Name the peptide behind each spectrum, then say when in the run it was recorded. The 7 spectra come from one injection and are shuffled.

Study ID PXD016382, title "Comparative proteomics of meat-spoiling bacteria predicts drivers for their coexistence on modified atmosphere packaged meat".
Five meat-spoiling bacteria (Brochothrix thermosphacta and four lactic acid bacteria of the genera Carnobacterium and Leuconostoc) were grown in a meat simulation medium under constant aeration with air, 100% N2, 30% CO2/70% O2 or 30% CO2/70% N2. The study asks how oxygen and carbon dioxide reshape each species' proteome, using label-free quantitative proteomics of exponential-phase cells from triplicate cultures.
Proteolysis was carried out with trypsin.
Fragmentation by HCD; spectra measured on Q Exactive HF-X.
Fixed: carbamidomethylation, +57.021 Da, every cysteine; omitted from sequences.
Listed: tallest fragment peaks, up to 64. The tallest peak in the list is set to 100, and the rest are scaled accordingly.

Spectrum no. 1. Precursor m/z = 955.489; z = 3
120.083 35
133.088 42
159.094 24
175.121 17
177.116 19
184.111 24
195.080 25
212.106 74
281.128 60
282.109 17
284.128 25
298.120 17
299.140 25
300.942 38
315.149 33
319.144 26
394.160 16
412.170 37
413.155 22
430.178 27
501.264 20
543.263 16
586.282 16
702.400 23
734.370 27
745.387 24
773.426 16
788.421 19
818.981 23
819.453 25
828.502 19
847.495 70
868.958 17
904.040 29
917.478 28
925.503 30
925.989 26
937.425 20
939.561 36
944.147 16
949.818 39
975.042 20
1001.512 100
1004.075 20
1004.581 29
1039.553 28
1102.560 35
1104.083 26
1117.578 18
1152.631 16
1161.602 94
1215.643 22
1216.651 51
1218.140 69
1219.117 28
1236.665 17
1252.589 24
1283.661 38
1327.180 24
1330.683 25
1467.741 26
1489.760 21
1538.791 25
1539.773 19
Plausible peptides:
  NPSMIDEEVIVVAHDLTPSDTAQLNR (confidence 99%)
Matched peaks: 1001.512 y9, 1161.602 y21^2+, 212.106 b2, 1218.140 y22^2+, 281.128 b3-H2O, 949.818 p-NH3^3+, 1283.661 y23^2+, 412.170 b4-H2O, 1102.560 y10, 925.503 y17^2+, 917.478 y25^3+, 1039.553 y19^2+, 430.178 b4, 734.370 y13^2+, 1467.741 y13, 1104.083 y20^2+, 1538.791 y14, 195.080 b2-NH3, 1330.683 y12, 299.140 b3, 184.111 a2, 1327.180 y24^2+, 702.400 y6, 1215.643 y11, 413.155 b4-NH3, 975.042 y18^2+, 501.264 y9^2+, 868.958 y16^2+, 175.121 y1, 282.109 b3-NH3, 543.263 b5
RT: 61.2 min

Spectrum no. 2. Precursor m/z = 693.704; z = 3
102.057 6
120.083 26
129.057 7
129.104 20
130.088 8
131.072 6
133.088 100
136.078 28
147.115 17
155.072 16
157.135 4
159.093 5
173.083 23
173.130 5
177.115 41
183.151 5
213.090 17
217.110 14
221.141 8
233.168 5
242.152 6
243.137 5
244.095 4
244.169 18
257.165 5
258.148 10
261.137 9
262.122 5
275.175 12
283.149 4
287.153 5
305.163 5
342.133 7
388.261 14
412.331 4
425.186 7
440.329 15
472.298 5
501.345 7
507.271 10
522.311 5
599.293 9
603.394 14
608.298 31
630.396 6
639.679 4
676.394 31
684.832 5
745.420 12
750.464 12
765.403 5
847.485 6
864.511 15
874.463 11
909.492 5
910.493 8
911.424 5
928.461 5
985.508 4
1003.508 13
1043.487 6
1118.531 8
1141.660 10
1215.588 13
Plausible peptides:
  KVLVYFNPDEEDEIIQK (confidence 99%)
Matched peaks: 608.298 y10^2+, 136.078 Imm-Y, 120.083 Imm-F, 129.104 y1-H2O, 147.115 y1, 440.329 b4, 864.511 b7, 388.261 y3, 603.394 b5, 1003.508 y8, 1215.588 y10, 745.420 y6, 275.175 y2, 750.464 b6, 874.463 y7, 258.148 y2-NH3, 599.293 y10-H2O^2+, 1118.531 y9, 130.088 y1-NH3, 342.133 PDE internal, 425.186 YFN internal, 501.345 y4, 630.396 y5, 847.485 b7-NH3, 102.057 Imm-E, 257.165 y2-H2O, 412.331 a4
RT: 50.6 min

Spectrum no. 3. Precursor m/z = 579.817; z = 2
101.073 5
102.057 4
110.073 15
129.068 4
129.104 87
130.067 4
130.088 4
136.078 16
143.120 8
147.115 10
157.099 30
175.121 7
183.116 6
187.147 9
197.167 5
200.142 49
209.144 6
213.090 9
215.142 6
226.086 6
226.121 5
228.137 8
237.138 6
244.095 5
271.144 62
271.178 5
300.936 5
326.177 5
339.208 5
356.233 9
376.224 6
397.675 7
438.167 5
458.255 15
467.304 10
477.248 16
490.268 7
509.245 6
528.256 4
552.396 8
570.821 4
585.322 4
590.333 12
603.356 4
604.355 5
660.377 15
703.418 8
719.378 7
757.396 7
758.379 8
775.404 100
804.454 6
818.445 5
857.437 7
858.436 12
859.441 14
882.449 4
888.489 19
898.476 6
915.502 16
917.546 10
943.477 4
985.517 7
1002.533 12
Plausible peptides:
  GVNIN[Deamidated]GLNGTAK (confidence 99%)
Matched peaks: 775.404 y8, 129.104 a2, 271.144 b3, 200.142 y2-H2O, 157.099 b2, 888.489 y9, 660.377 y7, 1002.533 y10, 147.115 y1, 758.379 y8-NH3, 228.137 NI internal, 757.396 y8-H2O, 985.517 y10-NH3, 490.268 y5, 376.224 y4, 130.088 y1-NH3, 603.356 y6
RT: 36.5 min

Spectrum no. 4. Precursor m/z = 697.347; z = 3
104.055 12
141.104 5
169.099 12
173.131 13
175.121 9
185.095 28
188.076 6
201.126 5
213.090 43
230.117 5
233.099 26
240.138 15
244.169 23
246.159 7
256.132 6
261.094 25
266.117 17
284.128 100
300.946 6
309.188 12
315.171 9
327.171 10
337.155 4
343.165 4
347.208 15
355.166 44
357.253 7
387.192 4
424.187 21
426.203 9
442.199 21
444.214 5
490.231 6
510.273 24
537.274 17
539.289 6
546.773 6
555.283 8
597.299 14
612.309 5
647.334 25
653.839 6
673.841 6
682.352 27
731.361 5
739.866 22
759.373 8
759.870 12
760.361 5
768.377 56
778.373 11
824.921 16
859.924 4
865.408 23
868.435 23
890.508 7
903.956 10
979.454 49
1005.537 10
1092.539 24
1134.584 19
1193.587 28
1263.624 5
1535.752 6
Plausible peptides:
  DPAASLGN[Deamidated]GLTINSMHYTAR (confidence 99%)
Matched peaks: 284.128 b3, 768.377 y14^2+, 979.454 y8, 355.166 b4, 213.090 b2, 1193.587 y10, 185.095 a2, 682.352 y12^2+, 647.334 y5, 1092.539 y9, 510.273 y4, 868.435 y16^2+, 865.408 y7, 739.866 y13^2+, 442.199 b5, 424.187 b5-H2O, 266.117 b3-H2O, 537.274 b6-H2O, 824.921 y15^2+, 347.208 y3, 240.138 PAA internal, 597.299 y10^2+, 173.131 SL-CO internal, 759.870 y14-NH3^2+, 104.055 Imm-M, 169.099 PA internal, 778.373 y6, 903.956 y17^2+, 327.171 a4, 175.121 y1, 315.171 INS internal, 555.283 b6, 759.373 y14-H2O^2+, 246.159 y2, 490.231 y8^2+, 546.773 y9^2+, 653.839 y11^2+, 256.132 a3, 673.841 y12-NH3^2+, 1535.752 y14, 760.361 y6-H2O, 141.104 PA-CO internal, 612.309 b7, 201.126 SL internal, 230.117 AAS internal, 859.924 y16-NH3^2+, 343.165 LGN[Deamidated]G internal, 337.155 b4-H2O, 387.192 N[Deamidated]GLT internal
RT: 48.4 min

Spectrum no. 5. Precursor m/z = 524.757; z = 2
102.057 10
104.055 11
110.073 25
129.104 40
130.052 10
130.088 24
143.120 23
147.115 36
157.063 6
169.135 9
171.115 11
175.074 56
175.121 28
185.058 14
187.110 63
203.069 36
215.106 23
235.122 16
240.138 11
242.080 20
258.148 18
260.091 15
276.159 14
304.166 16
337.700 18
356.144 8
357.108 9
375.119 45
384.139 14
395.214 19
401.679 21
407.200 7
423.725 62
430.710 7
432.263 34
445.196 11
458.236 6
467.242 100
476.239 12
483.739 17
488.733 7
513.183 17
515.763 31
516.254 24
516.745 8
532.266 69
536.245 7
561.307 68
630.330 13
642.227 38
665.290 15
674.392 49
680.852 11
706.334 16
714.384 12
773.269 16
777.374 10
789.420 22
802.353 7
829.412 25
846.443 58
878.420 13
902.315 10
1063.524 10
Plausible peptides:
  DSGDIEKER (confidence 99%)
Matched peaks: 467.242 y8^2+, 561.307 y4, 423.725 y7^2+, 846.443 y7, 175.074 a2, 674.392 y5, 375.119 b4, 203.069 b2, 432.263 y3, 175.121 y1, 829.412 y7-NH3, 789.420 y6, 242.080 b3-H2O, 395.214 y6^2+, 258.148 EK internal, 337.700 y5^2+, 304.166 y2, 260.091 b3, 185.058 b2-H2O, 240.138 EK-H2O internal, 102.057 Imm-E, 357.108 b4-H2O, 458.236 y8-H2O^2+
RT: 28.0 min

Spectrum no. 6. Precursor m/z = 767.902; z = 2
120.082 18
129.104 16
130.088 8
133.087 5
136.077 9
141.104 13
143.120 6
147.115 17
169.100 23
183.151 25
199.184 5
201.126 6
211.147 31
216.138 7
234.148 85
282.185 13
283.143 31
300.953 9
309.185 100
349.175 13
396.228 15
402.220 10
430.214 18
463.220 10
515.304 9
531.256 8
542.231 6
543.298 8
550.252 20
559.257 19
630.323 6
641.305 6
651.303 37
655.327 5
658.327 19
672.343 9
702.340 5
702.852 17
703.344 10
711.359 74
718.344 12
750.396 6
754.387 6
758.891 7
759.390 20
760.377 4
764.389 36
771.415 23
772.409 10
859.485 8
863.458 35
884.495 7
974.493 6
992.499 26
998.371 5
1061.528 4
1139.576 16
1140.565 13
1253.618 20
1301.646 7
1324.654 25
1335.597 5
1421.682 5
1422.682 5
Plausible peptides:
  IPANFEVITSNN[Deamidated]SK (confidence 99%)
Matched peaks: 234.148 y2, 711.359 y13^2+, 651.303 y6, 764.389 y7, 863.458 y8, 211.147 b2, 283.143 PAN internal, 992.499 y9, 183.151 a2, 1324.654 y12, 771.415 b7, 169.100 PA internal, 1253.618 y11, 550.252 y5, 759.390 p-NH3^2+, 559.257 PANFE internal, 658.327 PANFEV internal, 430.214 PANF internal, 120.082 Imm-F, 147.115 y1, 702.852 y13-NH3^2+, 1139.576 y10, 129.104 y1-H2O, 396.228 b4, 141.104 PA-CO internal, 349.175 y3, 282.185 b3, 463.220 y4, 672.343 b6, 515.304 a5, 543.298 b5, 130.088 y1-NH3, 758.891 p-H2O^2+, 1301.646 b12, 216.138 y2-H2O, 884.495 b8, 754.387 b7-NH3, 974.493 y9-H2O
RT: 46.7 min

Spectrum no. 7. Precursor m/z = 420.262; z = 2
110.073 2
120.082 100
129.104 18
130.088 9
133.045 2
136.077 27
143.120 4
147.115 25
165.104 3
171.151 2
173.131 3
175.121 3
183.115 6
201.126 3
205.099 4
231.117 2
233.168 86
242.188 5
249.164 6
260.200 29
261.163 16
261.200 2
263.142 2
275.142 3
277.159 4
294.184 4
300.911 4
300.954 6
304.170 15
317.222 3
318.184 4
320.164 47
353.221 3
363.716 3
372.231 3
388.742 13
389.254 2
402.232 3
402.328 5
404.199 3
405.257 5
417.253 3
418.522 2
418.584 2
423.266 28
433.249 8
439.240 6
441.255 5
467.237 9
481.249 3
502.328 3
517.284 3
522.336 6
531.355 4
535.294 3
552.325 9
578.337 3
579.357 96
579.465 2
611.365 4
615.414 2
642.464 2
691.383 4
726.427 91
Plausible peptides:
  IFGVYLK (confidence 99%)
Matched peaks: 120.082 Imm-F, 579.357 y5, 726.427 y6, 233.168 a2, 320.164 GVY internal, 260.200 y2, 423.266 y3, 136.077 Imm-Y, 147.115 y1, 129.104 y1-H2O, 261.163 b2, 304.170 FGV internal, 130.088 y1-NH3, 467.237 FGVY internal, 433.249 GVYL internal, 249.164 YL-CO internal, 522.336 y4, 405.257 y3-H2O, 242.188 y2-H2O, 277.159 YL internal, 318.184 b3, 205.099 FG internal, 417.253 b4, 363.716 y6^2+, 263.142 VY internal
RT: 51.4 min